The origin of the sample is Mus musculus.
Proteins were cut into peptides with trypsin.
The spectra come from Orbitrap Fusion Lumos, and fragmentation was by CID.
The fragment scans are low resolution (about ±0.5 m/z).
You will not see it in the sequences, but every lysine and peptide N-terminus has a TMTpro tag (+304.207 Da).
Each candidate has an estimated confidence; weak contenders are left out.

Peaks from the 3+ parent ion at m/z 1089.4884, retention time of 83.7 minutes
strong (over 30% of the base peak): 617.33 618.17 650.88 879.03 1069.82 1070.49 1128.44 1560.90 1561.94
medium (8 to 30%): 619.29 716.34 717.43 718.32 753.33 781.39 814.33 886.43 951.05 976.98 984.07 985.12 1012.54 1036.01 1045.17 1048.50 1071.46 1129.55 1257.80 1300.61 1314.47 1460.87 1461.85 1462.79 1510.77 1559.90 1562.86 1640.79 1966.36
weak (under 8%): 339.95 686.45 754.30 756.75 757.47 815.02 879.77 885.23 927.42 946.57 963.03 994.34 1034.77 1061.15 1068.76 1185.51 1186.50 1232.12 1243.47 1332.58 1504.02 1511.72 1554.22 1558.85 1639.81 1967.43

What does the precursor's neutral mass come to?
The m/z less the proton mass (1.00728), all multiplied by 3, is 3265.443 Da.

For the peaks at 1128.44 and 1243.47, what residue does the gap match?
Delta = 115.03; match: aspartate (D) (residue mass 115.03).

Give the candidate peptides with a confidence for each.
AYFAQYHDPDDEPVADPYDQSFESR
Estimated confidence: confident

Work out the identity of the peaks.
650.88 [b8(2+)] | 686.45 [b3] | 753.33 [y6] | 754.30 [y6+i] | 756.75 [b10(2+)] | 757.47 [b4] | 814.33 [b11(2+)] | 879.03 [b12(2+)] | 885.23 [b5] | 927.42 [b13(2+)] | 976.98 [b14(2+)] | 984.07 [y17(2+)] | 1012.54 [b15(2+)] | 1048.50 [b6] | 1061.15 [b16-H2O(2+)] | 1069.82 [b16(2+)] | 1128.44 [y9] | 1129.55 [y9+i] | 1185.51 [b7] | 1186.50 [b7+i] | 1243.47 [y10] | 1257.80 [b19(2+)] | 1300.61 [b8] | 1314.47 [y11] | 1510.77 [y13] | 1511.72 [y13+i] | 1639.81 [y14] | 1640.79 [y14+i]

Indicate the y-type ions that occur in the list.
y6, y9, y10, y11, y13, y14 and y17.

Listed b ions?
b3, b4, b5, b6, b7, b8, b10, b11, b12, b13, b14, b15, b16 and b19.

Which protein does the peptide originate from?
Mitogen-activated protein kinase 14 (Mapk14, P47811), residues 306 to 330.